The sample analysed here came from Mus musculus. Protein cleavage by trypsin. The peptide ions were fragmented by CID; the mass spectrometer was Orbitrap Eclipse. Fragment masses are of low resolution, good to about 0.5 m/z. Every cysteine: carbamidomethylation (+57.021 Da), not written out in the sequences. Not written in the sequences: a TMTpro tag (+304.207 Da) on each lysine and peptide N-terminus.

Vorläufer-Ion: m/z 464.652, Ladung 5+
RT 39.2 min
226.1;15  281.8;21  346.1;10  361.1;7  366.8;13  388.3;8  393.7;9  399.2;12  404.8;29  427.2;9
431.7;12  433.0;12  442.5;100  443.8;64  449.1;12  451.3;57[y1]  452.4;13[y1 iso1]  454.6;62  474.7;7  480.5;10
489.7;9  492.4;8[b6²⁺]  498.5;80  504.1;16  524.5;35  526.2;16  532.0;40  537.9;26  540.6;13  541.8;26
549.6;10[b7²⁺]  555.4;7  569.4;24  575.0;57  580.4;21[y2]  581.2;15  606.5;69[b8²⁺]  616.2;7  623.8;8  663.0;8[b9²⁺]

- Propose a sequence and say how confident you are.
  HHAAYVNNLNATEEK
How sure: 99%

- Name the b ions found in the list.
  b6, b7, b8 and b9.

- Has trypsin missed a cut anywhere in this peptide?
  Count: 0.